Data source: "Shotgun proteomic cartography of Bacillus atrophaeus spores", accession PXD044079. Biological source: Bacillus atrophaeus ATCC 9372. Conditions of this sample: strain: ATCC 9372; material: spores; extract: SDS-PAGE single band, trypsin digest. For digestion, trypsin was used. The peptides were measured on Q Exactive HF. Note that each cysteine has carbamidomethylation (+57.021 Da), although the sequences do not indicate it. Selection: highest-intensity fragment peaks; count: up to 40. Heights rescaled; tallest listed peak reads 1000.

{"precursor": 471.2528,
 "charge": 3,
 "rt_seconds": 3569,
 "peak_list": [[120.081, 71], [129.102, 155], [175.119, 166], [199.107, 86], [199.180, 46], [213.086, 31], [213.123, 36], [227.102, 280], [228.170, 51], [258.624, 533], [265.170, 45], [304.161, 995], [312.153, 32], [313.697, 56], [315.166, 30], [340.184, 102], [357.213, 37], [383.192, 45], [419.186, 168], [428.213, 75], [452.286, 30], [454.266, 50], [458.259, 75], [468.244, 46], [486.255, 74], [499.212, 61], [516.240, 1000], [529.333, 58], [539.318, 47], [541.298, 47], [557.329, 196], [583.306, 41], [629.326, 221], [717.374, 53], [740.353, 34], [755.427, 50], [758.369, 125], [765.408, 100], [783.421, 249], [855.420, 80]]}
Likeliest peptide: VKESIPELPDER
P(correct): 98%
Also possible: none
Mods: none | Calculated mass: 1410.7355 Da | Mass error: +0.8 ppm | Explained intensity: 85% | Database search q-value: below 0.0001 | Measured neutral mass: 1410.737 Da | Order taken from the database: V1-K2, S4-I5
Annotation: y4 = 516.240 | y2 = 304.161 | y4 2+ = 258.624 | internal-PE = 227.102 | b7 = 783.421 | y5 = 629.326 | b5 = 557.329 | y3 = 419.186 | y1 = 175.119 | y6 = 758.369 | b3-NH3 = 340.184 | b7-H2O = 765.408 | internal-PE-CO = 199.107 | y7 = 855.420 | y7 2+ = 428.213 | internal-KESI = 458.259 | y4-NH3 = 499.212 | a5 = 529.333 | b2 = 228.170 | a7 = 755.427 | b5-H2O = 539.318 | b3 = 357.213 | y6-H2O = 740.353 | internal-PD = 213.086 | y5 2+ = 315.166